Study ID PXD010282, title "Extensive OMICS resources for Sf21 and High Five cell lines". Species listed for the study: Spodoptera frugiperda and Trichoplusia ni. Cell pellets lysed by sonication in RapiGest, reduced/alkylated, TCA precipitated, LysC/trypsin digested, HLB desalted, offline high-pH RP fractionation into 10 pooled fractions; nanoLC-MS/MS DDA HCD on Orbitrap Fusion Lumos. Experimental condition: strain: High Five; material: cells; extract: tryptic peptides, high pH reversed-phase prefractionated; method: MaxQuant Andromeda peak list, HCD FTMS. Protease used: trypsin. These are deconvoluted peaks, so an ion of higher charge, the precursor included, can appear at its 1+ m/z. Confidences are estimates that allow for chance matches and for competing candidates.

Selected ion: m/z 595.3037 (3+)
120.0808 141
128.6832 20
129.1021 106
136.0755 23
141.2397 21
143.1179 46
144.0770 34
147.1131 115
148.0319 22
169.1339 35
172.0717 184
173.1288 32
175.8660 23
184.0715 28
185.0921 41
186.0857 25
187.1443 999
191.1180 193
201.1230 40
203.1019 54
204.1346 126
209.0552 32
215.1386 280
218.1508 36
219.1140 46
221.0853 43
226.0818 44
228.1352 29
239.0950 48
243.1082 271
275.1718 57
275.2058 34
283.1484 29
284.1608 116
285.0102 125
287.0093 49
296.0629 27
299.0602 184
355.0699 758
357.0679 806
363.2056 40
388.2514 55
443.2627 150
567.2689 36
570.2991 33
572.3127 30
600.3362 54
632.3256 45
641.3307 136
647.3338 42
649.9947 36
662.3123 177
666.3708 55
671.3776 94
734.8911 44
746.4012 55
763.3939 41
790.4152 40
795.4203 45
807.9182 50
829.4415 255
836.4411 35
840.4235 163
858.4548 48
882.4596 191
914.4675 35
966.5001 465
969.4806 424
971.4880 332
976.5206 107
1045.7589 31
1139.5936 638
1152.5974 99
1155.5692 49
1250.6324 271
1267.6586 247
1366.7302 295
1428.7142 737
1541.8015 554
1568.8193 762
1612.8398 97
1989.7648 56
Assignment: NGALFESVHGTAPDIAGK
Certainty: firm
Modified residues: none | Theoretical neutral mass: 1782.8901 Da | Mass error: -0.4 ppm | Intensity explained: 29% | Backbone bonds with an ion: 13 of 17 | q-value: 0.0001 | Precursor neutral mass: 1782.889 Da | Residues the ladder does not order: N1-G2, S7-V8, G10-T11, P13-D14
Ions assigned: y_14 (1428.71), y_15 (1541.80), y_10 (966.50), b_3 (243.11), y_9 (829.44), b_2 (172.07), immonium F (120.08), y_13++ (641.33), y_2 (204.13), y_1 (147.11), y_1-H2O (129.10), y_12 (1152.60), y_16 (1612.84), y_7 (671.38), y_3 (275.17), y_4 (388.25), y_6 (600.34), y_13-H2O++ (632.33), b_3-NH3 (226.08), a_2 (144.08)